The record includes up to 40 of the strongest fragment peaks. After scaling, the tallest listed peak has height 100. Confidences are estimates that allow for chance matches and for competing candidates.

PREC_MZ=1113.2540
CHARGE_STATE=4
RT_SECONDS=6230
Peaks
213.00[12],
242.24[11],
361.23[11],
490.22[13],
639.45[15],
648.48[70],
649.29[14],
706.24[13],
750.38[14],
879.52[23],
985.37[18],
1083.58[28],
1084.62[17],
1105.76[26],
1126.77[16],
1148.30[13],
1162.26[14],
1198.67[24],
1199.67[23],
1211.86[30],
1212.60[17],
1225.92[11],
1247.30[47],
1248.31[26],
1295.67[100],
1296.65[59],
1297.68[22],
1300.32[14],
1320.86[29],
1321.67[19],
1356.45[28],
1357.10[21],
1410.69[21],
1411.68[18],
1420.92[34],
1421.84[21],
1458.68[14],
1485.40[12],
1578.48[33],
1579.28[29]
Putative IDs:
  LKPESM(+15.99)YETWEDDM(+15.99)DGIHIVAFAEEADPDGFEFLETLK (85%)
  none of these (15%)
Modified residues: oxidation on M6 and oxidation on M14 | Theoretical neutral mass: 4448.9869 Da | Mass error: +0.0 ppm | Bonds covered: 16 of 37 | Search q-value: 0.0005 | From protein: Calsequestrin-1 (CASQ1, P31415) | Residues: 267-304 | Organism: Homo sapiens | Precursor neutral mass: 4448.987 Da | Order not fixed by the main ion series: L1-K2, P3-H18, A26-D27, G30-F31, F33-L34, T36-K38
Labelled peaks: {"1295.67": "y11", "648.48": "y11²⁺", "1296.65": "y11+i", "1247.30": "b21²⁺", "1420.92": "b24²⁺", "1578.48": "b27²⁺", "1211.86": "b20²⁺", "1320.86": "b22²⁺", "1356.45": "b23²⁺", "1083.58": "y9", "1105.76": "b18²⁺", "1198.67": "y10", "879.52": "y7", "1199.67": "y10+i", "1410.69": "y12 or b11", "1084.62": "y9+i", "1162.26": "b19²⁺", "750.38": "y6", "490.22": "y4", "706.24": "b11²⁺ or y12²⁺", "1485.40": "b25²⁺", "361.23": "y3", "242.24": "b2"}

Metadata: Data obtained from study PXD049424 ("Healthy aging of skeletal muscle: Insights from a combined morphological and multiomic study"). Sample from Homo sapiens. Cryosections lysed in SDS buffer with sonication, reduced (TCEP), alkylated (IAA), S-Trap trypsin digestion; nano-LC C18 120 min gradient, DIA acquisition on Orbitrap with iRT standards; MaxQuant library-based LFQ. For digestion, trypsin was used. Acquired on Orbitrap Fusion Lumos with HCD. Fragment masses are of low resolution, good to about 0.5 m/z.